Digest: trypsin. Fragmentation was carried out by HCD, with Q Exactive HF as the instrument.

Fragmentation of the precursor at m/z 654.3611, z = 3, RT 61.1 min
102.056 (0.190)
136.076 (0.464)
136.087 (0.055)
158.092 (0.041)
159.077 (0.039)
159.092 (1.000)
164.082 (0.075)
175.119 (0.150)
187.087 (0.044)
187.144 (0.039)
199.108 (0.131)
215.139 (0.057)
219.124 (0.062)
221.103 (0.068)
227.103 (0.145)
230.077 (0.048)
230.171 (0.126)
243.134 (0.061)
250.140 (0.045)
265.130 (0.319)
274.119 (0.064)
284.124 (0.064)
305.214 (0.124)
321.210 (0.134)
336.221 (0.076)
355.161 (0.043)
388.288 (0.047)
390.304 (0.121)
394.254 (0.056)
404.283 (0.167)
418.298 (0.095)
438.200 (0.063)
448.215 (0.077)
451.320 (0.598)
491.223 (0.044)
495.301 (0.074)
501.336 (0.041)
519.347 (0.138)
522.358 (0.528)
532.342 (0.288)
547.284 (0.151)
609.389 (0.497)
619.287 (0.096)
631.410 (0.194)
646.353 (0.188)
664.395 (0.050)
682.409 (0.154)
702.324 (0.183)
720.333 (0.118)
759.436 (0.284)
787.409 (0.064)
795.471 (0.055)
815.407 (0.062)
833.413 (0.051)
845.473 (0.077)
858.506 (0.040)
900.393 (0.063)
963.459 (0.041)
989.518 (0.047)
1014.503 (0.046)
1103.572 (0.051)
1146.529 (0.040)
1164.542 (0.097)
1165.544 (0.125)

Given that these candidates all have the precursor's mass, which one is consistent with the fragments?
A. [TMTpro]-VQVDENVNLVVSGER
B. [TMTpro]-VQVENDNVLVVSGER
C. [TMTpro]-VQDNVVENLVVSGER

[TMTpro]-VQVENDNVLVVSGER, candidate B. Matched b and y ions by option: 9 for A, 11 for B and 7 for C.

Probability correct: 0.99
What each peak is:
102.056 Imm-E
158.092 y1-NH3
175.119 y1
305.214 intact tag
404.283 b1
448.215 y4
532.342 b2
547.284 y5
631.410 b3
646.353 y6
759.436 y7
858.506 y8
989.518 b6
1103.572 b7